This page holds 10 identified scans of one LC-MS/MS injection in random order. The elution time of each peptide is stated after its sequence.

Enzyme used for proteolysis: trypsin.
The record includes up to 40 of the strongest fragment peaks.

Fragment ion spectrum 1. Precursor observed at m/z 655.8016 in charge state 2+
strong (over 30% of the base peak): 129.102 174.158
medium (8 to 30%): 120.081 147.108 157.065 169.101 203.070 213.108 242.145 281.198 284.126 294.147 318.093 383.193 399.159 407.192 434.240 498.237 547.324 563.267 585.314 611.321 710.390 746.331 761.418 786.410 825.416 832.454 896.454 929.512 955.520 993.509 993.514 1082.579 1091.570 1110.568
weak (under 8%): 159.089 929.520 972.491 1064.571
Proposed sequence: SDDPADVIGFM(+15.99)K
Confidence: very high, 99%
Fragment annotation: 294.15 is y2 +M(+15.99)K | 498.24 is y4 +GF | 611.32 is y5 +I | 710.39 is y6 +V | 825.42 is y7 +D | 896.45 is y8 +A | 993.51 is y9 +P | 318.09 is b3 +SDD | 129.10 is y1-H2O | 434.24 is y4-CH4SO | 547.32 is y5-CH4SO | 761.42 is y7-CH4SO | 832.45 is y8-CH4SO | 929.51 is y9-CH4SO | 284.13 is int DPA | 383.19 is int PADV | 120.08 is Imm-F
Elution time: 34.8 minutes

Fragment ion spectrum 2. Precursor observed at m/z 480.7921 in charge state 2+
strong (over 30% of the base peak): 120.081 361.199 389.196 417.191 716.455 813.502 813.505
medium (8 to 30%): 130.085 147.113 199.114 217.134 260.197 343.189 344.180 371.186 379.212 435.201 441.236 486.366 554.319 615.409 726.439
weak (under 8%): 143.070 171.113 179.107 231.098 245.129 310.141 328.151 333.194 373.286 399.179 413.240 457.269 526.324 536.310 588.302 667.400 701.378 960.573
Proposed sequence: FPTELLLK
Confidence: very high, 99%
Fragment annotation: 147.11 is y1 +K | 260.20 is y2 +L | 373.29 is y3 +L | 486.37 is y4 +L | 615.41 is y5 +E | 716.46 is y6 +T | 813.51 is y7 +P | 245.13 is b2 +FP | 588.30 is b5 +TEL | 701.38 is b6 +L | 130.09 is y1-NH3 | 217.13 is a2 | 960.57 is precursor | 231.10 is int TE | 310.14 is int PTE-H2O | 328.15 is int PTE | 344.18 is int TEL | 441.24 is int PTEL | 457.27 is int TELL | 554.32 is int PTELL | 667.40 is int PTELLL | 120.08 is Imm-F
Elution time: 47.5 minutes

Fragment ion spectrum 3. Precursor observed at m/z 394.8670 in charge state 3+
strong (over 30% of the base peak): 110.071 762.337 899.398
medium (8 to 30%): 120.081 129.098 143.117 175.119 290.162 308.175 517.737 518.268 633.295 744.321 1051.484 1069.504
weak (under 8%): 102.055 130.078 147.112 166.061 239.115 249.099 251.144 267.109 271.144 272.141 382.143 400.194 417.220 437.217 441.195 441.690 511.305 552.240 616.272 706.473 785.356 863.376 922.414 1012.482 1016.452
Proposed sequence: LGIHEDTQNR
Confidence: very high, 99%
Fragment annotation: 175.12 is y1 +R | 417.22 is y3 +QN | 518.27 is y4 +T | 633.30 is y5 +D | 762.34 is y6 +E | 899.40 is y7 +H | 1012.48 is y8 +I | 1069.50 is y9 +G | 400.19 is y3-NH3 | 616.27 is y5-NH3 | 744.32 is y6-H2O | 441.20 is y7-H2O(2+) | 441.69 is y7-NH3(2+) | 1051.48 is y9-H2O | 143.12 is a2 | 239.12 is int HE-CO | 249.10 is int HE-H2O | 267.11 is int HE | 437.22 is int GIHE | 102.06 is Imm-E | 110.07 is Imm-H
Elution time: 5.4 minutes

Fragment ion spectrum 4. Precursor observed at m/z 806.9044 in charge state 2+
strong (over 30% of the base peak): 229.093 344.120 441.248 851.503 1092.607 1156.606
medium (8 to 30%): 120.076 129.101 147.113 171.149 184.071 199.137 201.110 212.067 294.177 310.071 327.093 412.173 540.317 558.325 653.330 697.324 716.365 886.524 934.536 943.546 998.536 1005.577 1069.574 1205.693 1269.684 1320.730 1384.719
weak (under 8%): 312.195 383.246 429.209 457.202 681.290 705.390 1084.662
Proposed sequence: NNDISAM(+15.99)PTLVFFK
Confidence: very high, 99%
Fragment annotation: 147.11 is y1 +K | 441.25 is y3 +FF | 540.32 is y4 +V | 851.50 is y7 +PTL | 998.54 is y8 +M(+15.99) | 1069.57 is y9 +A | 1156.61 is y10 +S | 1269.68 is y11 +I | 1384.72 is y12 +D | 229.09 is b2 +NN | 344.12 is b3 +D | 457.20 is b4 +I | 129.10 is y1-H2O | 934.54 is y8-CH4SO | 1005.58 is y9-CH4SO | 1092.61 is y10-CH4SO | 1205.69 is y11-CH4SO | 212.07 is b2-NH3 | 327.09 is b3-NH3 | 429.21 is a4 | 558.33 is int PTLVF
Elution time: 53.9 minutes

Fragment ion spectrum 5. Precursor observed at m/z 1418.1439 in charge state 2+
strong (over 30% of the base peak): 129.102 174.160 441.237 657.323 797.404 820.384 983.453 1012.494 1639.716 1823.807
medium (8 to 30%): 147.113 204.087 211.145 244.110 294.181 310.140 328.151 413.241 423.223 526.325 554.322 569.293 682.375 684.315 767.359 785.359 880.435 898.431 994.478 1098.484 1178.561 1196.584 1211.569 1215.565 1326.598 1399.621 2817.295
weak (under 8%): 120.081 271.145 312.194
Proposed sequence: IPTEIQDTNPSPSEDLDYYSEFFK
Confidence: very high, 98%
Fragment annotation: 147.11 is y1 +K | 294.18 is y2 +F | 657.32 is y5 +SEF | 820.38 is y6 +Y | 983.45 is y7 +Y | 1098.48 is y8 +D | 1211.57 is y9 +L | 1326.60 is y10 +D | 1639.72 is y13 +PSE | 1823.81 is y15 +PS | 211.15 is b2 +IP | 312.19 is b3 +T | 441.24 is b4 +E | 554.32 is b5 +I | 682.38 is b6 +Q | 797.40 is b7 +D | 1012.49 is b9 +TN | 1196.58 is b11 +PS | 129.10 is y1-H2O | 423.22 is b4-H2O | 880.44 is b8-H2O | 994.48 is b9-H2O | 1178.56 is b11-H2O | 413.24 is a4 | 526.33 is a5 | 310.14 is int PTE-H2O | 328.15 is int PTE | 569.29 is int PTEIQ | 120.08 is Imm-F
Elution time: 66.2 minutes

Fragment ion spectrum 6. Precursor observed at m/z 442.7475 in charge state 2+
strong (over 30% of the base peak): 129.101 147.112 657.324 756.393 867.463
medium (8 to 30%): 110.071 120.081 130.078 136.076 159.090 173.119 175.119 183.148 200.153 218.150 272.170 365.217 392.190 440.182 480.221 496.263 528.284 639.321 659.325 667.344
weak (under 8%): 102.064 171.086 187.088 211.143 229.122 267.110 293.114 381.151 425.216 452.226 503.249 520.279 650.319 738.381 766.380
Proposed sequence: KVEYFAK
Confidence: very high, 99%
Fragment annotation: 147.11 is y1 +K | 218.15 is y2 +A | 365.22 is y3 +F | 528.28 is y4 +Y | 657.32 is y5 +E | 756.39 is y6 +V | 520.28 is b4 | 667.34 is b5 +F | 738.38 is b6 +A | 129.10 is y1-H2O | 639.32 is y5-H2O | 211.14 is b2-NH3 | 503.25 is b4-NH3 | 650.32 is b5-NH3 | 293.11 is int EY | 440.18 is int EYF | 120.08 is Imm-F | 136.08 is Imm-Y
Elution time: 6.0 minutes

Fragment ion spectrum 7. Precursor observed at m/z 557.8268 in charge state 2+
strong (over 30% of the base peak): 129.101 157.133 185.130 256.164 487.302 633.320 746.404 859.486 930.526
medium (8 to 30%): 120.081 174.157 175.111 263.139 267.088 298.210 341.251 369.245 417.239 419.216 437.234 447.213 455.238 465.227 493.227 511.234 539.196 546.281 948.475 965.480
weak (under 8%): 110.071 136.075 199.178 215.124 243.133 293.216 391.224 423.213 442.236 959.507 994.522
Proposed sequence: ALALLSEIER
Confidence: very high, 99%
Fragment annotation: 417.24 is y3 +IER | 546.28 is y4 +E | 633.32 is y5 +S | 746.40 is y6 +L | 859.49 is y7 +L | 930.53 is y8 +A | 185.13 is b2 +AL | 256.16 is b3 +A | 369.25 is b4 +L | 157.13 is a2 | 341.25 is a4 | 243.13 is int EI | 298.21 is int LAL
Elution time: 51.8 minutes

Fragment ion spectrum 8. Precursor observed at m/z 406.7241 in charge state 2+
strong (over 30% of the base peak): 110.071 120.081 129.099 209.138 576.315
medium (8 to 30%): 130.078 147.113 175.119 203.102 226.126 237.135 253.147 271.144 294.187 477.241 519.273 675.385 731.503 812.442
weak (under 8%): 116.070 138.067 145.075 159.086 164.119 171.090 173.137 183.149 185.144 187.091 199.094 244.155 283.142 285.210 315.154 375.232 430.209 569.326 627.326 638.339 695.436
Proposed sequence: HVGPQFK
Confidence: high, 90%
Fragment annotation: 147.11 is y1 +K | 294.19 is y2 +F | 576.32 is y5 +GPQ | 675.39 is y6 +V | 237.14 is b2 +HV | 519.27 is b5 +GPQ | 209.14 is a2 | 812.44 is precursor | 283.14 is int GPQ | 430.21 is int GPQF | 110.07 is Imm-H | 120.08 is Imm-F
Elution time: 5.4 minutes

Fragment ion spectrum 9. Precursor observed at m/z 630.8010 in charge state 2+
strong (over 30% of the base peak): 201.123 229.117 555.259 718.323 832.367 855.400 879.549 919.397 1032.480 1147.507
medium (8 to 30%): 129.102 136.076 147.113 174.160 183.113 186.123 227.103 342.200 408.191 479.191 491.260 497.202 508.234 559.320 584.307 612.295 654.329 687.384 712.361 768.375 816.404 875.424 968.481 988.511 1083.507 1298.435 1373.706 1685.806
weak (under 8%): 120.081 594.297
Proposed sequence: LDLSNYFGGM(+15.99)K
Confidence: very high, 99%
Fragment annotation: 147.11 is y1 +K | 408.19 is y4 +GGM(+15.99) | 555.26 is y5 +F | 718.32 is y6 +Y | 832.37 is y7 +N | 919.40 is y8 +S | 1032.48 is y9 +L | 1147.51 is y10 +D | 229.12 is b2 +LD | 342.20 is b3 +L | 129.10 is y1-H2O | 491.26 is y5-CH4SO | 855.40 is y8-CH4SO | 968.48 is y9-CH4SO | 508.23 is y9-NH3(2+) | 1083.51 is y10-CH4SO | 201.12 is a2 | 120.08 is Imm-F | 136.08 is Imm-Y
Elution time: 44.6 minutes

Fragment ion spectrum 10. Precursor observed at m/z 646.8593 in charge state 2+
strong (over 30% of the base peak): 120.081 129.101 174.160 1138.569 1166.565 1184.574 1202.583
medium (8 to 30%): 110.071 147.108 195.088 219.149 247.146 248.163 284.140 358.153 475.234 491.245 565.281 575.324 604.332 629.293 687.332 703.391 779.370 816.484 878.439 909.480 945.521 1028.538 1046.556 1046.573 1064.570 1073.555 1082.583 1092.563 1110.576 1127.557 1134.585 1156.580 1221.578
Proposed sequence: VFTELVLNETK
Confidence: very high, 99%
Fragment annotation: 248.16 is y2 +TK | 491.25 is y4 +NE | 604.33 is y5 +L | 703.39 is y6 +V | 816.48 is y7 +L | 945.52 is y8 +E | 1046.57 is y9 +T | 247.15 is b2 +VF | 129.10 is y1-H2O | 1028.54 is b9-NH3 | 219.15 is a2 | 120.08 is Imm-F
Elution time: 41.6 minutes